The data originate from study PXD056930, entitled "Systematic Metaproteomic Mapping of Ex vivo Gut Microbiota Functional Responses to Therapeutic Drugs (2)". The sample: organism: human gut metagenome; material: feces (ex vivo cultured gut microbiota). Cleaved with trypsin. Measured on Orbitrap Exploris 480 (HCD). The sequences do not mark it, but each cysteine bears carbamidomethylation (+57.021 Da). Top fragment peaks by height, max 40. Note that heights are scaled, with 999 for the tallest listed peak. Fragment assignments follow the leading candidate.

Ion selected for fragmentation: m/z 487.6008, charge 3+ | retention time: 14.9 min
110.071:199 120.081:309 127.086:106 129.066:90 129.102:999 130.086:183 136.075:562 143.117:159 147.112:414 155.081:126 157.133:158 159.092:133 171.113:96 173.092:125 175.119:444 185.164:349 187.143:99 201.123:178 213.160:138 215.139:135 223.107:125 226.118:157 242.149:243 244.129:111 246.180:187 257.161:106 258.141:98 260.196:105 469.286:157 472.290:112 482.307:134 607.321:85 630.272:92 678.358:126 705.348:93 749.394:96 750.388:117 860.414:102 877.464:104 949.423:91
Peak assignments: 147.11 -> y1+, 607.32 -> y5+, 678.36 -> y6+, 749.39 -> y7+, 213.16 -> b2+, 129.10 -> y1-H2O+, 130.09 -> y1-NH3+, 257.16 -> y2-H2O+, 185.16 -> a2+, 120.08 -> imm(F)
Sequences that fit: {"LVDKQQAAANFQK": "50%", "IVDKQQAAANFQK": "50%"}
The I/L forms fit the peaks equally well.
Neutral mass: 1459.781 Da